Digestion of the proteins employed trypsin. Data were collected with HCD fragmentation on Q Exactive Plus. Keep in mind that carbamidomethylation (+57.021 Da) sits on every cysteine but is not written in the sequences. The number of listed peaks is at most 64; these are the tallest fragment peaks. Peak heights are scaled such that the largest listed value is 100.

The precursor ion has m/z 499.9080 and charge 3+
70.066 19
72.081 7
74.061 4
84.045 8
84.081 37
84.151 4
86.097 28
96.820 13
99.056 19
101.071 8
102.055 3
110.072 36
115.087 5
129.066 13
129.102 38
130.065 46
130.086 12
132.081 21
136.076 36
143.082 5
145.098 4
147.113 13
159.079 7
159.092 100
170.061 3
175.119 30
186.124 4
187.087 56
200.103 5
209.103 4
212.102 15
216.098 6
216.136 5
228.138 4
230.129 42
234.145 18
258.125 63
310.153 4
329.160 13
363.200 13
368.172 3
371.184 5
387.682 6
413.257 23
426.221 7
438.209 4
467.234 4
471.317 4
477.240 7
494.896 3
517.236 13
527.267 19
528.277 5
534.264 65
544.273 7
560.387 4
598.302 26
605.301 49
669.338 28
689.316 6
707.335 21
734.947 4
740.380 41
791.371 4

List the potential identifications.
KAQESYWAGNSTR
Confidence: 99%

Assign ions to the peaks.
y1 175.119
y3 363.200
y4 477.240
y5 534.264
y6 605.301
y7 791.371
b5 544.273
b6 707.335
y5-17 517.236
y7-17^2 387.682
b7-18^2 438.209
immonium T 74.061
immonium E-18 84.045
immonium K-17 84.081
immonium Q 101.071
immonium E 102.055
immonium Y 136.076
immonium W 159.092
Probably co-isolated: AWAAATGGHR, 2+, precursor 499.25. Ions: b2 258.125, b3 329.160, y4 426.221, y5 527.267, y6 598.302, y7 669.338, y8 740.380